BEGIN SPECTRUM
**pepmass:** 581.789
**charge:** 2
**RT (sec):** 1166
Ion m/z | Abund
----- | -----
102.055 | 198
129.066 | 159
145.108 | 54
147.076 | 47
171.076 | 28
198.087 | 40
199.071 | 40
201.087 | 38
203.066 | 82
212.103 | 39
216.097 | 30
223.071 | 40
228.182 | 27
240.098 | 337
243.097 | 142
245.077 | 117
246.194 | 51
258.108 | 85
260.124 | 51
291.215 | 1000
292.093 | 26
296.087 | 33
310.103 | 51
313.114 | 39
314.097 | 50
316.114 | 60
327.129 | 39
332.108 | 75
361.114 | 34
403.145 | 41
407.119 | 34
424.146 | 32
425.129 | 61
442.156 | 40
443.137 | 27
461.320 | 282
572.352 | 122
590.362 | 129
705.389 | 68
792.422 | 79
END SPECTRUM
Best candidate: [+42.0106]-AEQSDEAVK[+144.1021]
How sure: confident
Modified residues: acetylation on the N-terminus and an iTRAQ 4-plex tag on K9
Formula: C45[13C]3H79N12[15N]O20
Monoisotopic mass: 1161.5635 Da
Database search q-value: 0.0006
Order not shown by the fragments: A1-E2, A7-V8
Peak annotations: 291.22 y1; 461.32 y3; 590.36 y4; 705.39 y5; 792.42 y6; 243.10 b2; 572.35 y4-H2O; 198.09 int. QS-H2O; 201.09 int. EA; 203.07 int. SD; 216.10 int. QS; 240.10 int. EQ-H2O; 245.08 int. DE; 258.11 int. EQ; 314.10 int. SDE-H2O; 316.11 int. DEA; 332.11 int. SDE; 403.15 int. SDEA; 102.06 Imm-E; 145.11 intact tag

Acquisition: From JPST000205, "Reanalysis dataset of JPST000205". Sample from Homo sapiens. The sample: strain: HCT116; material: cells; health: colorectal cancer; itraq mix: metastatic clone (116, 117) vs non-metastatic parent clone (114, 115). Digested with trypsin. Note that the instrument was LTQ Orbitrap Velos.